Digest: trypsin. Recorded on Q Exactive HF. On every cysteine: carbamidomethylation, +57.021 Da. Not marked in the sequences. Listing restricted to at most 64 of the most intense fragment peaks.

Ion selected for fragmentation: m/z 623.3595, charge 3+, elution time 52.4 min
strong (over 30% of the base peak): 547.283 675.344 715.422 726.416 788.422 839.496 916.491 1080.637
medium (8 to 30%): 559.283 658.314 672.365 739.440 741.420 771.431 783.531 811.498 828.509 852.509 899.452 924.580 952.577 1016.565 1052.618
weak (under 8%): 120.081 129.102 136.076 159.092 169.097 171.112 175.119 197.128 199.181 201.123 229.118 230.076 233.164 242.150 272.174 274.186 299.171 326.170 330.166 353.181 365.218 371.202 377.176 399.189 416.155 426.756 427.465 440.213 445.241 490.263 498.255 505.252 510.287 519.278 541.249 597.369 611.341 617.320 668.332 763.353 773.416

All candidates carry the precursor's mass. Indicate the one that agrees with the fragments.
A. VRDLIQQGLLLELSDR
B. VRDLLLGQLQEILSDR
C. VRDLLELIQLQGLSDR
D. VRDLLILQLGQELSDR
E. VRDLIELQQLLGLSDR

C; VRDLLELIQLQGLSDR.

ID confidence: 99%
Identified fragments: b_2-NH3++ = 120.081; GL internal = 171.112; y_1 = 175.119; LS internal = 201.123; DL internal = 229.118; IQ internal = 242.150; LQG internal = 299.171; b_3 = 371.202; y_3 = 377.176; y_4 = 490.263; y_5 = 547.283; b_5 = 597.369; y_6-NH3 = 658.314; y_6 = 675.344; b_6 = 726.416; y_7 = 788.422; a_7 = 811.498; b_7 = 839.496; y_8-NH3 = 899.452; y_8 = 916.491; a_8 = 924.580; b_8 = 952.577; b_9 = 1080.637